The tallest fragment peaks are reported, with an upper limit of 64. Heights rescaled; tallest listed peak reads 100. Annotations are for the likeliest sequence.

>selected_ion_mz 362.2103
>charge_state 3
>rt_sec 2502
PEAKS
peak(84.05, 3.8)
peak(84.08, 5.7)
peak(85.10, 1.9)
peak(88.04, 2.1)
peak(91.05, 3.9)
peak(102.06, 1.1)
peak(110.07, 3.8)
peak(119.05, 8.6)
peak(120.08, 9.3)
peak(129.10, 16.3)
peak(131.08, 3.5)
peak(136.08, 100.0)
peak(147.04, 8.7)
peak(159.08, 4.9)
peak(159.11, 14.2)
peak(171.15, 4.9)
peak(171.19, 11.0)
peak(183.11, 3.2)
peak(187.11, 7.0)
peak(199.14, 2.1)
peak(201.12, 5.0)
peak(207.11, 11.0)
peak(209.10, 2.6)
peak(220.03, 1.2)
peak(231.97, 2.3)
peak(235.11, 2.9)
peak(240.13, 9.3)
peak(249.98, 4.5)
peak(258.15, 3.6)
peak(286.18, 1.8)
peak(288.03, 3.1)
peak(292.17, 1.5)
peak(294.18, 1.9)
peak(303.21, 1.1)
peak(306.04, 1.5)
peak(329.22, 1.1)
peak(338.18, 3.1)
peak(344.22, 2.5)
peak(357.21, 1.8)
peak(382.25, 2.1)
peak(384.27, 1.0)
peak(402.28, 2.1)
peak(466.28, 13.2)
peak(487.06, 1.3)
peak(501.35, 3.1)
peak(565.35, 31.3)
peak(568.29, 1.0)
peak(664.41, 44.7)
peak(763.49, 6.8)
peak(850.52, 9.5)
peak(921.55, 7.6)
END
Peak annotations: K-NH3 immonium = 84.08, int. AS-CO = 131.08, Y immonium = 136.08, int. AS = 159.08, int. SV-CO = 159.11, int. VV-CO = 171.15, int. SV = 187.11, int. VV = 199.14, a2+ = 207.11, b2+ = 235.11, int. ASV-H2O = 240.13, int. ASV = 258.15, int. SVV = 286.18, y2+ = 338.18, int. ASVV = 357.21, y6++ = 382.25, int. VKR = 384.27, y3+ = 466.28, y4+ = 565.35, y5+ = 664.41, y6+ = 763.49, y7+ = 850.52, y8+ = 921.55
Peptide candidates:
1. YASVVVKRY - 99%
Molecular formula: C51H81N13O13; Error: +1.3 ppm; Cleavages seen: 7 of 8; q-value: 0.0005; From protein: Myomesin-1 (MYOM1, P52179)

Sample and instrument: Origin (species): Homo sapiens. No protease digestion was performed before the peptides were measured. Acquired on orbitrap.